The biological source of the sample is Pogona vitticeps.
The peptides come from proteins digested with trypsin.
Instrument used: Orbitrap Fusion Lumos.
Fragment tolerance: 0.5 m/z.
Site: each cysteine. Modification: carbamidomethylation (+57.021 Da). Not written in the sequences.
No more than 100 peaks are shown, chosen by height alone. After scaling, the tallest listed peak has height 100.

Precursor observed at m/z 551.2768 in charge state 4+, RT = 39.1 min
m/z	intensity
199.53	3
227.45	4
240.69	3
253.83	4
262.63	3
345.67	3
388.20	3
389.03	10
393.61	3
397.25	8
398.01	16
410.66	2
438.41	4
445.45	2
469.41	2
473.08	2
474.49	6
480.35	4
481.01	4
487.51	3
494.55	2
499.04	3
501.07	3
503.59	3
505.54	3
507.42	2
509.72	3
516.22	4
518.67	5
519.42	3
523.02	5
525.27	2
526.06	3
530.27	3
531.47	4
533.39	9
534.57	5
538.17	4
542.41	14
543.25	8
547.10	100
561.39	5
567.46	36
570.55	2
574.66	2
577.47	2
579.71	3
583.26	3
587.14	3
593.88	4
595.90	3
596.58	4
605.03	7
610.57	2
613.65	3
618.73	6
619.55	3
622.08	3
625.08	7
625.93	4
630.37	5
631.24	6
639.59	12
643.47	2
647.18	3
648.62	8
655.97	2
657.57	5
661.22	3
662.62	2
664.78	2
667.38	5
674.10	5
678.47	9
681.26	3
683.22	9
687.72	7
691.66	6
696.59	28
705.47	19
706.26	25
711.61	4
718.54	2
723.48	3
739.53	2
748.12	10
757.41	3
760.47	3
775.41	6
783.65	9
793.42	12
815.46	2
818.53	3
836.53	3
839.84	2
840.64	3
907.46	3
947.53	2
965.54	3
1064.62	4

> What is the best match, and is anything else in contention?
1. EKSKHLLEVGSSNPESSMSR: almost certain, 99%

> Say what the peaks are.
m/z 397.25: y7^2+
m/z 480.35: y4
m/z 547.10: p-H2O^4+
m/z 567.46: y5
m/z 639.59: b12-H2O^2+
m/z 648.62: b12^2+
m/z 678.47: y6-H2O
m/z 696.59: y6 or b13-H2O^2+
m/z 705.47: b13^2+ or b6-H2O
m/z 723.48: b6
m/z 793.42: y7
m/z 907.46: y8